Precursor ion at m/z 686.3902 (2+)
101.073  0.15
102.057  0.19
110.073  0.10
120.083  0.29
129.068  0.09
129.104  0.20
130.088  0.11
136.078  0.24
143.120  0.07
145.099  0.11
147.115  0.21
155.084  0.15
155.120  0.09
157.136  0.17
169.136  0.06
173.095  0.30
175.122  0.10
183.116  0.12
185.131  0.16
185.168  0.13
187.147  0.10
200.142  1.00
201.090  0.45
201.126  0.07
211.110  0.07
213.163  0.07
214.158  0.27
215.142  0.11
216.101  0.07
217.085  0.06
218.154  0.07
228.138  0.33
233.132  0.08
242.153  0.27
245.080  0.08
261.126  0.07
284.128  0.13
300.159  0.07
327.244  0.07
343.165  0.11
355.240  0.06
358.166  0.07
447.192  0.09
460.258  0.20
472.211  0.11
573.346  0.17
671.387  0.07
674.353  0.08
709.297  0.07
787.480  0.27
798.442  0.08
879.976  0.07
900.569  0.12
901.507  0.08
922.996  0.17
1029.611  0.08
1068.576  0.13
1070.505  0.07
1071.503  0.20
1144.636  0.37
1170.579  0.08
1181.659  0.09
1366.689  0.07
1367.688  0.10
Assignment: NIDELTLLNQAK (prob. 99%)
Elemental formula: C59H102N16O21
Share of listed intensity explained: 41%
Bonds covered: 8 of 11
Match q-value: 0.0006
Precursor neutral mass: 1370.766 Da
Annotation: 147.115: y1, 218.154: y2, 460.258: y4, 573.346: y5, 787.480: y7, 900.569: y8, 1029.611: y9, 1144.636: y10, 228.138: b2, 343.165: b3, 472.211: b4, 129.104: y1-H2O, 130.088: y1-NH3, 201.126: y2-NH3, 211.110: b2-NH3, 200.142: a2, 358.166: int(IDE), 101.073: immonium Q, 102.057: immonium E

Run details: The sample: material: bacterial cells; medium: meat simulation medium; time: exponential growth phase. The proteins were cleaved with trypsin. How were the spectra acquired? On Q Exactive HF-X, using HCD.